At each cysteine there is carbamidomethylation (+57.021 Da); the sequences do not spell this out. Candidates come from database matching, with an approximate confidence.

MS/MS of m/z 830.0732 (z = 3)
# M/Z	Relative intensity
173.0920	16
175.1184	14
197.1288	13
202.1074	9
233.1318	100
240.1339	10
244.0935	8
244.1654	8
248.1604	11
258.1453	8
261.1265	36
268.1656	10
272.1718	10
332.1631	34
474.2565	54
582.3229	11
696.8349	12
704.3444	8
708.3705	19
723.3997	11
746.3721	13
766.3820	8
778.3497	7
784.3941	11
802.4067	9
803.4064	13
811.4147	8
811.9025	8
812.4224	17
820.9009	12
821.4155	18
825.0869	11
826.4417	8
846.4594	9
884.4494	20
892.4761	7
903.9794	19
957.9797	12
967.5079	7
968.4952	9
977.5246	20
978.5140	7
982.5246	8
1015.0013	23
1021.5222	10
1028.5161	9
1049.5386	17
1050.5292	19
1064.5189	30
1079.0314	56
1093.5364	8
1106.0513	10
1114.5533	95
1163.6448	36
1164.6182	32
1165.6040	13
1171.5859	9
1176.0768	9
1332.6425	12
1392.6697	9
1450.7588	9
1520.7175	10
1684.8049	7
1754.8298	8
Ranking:
1. M(+15.99)IAGANFYIVGRDPAGMPHPETK	99%
Modifications: oxidation on M1 | Molecular formula: C110H170N30O32S2 | Monoisotopic mass: 2487.2039 Da | Precursor mass error: -2.5 ppm | Observed mass: 2487.198 Da
Identified fragments: 233.1318 a2 | 1114.5533 y21^2+ | 1079.0314 y20^2+ | 474.2565 y4 | 261.1265 b2 | 332.1631 b3 | 1064.5189 y10 | 1015.0013 y18^2+ | 884.4494 y16^2+ | 1050.5292 y19^2+ | 708.3705 y6 | 197.1288 b2-64 | 746.3721 y14^2+ | 696.8349 y13^2+ | 957.9797 y17^2+ | 248.1604 y2 | 268.1656 b3-64 | 1392.6697 y13 | 704.3444 b13-17^2+

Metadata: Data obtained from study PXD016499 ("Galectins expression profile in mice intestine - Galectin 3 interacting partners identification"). The sample under study is from Mus musculus. Recorded for this sample: strain: C57BL/6; material: jejunum enterocytes. The protease used was trypsin. Fragmentation was carried out by HCD.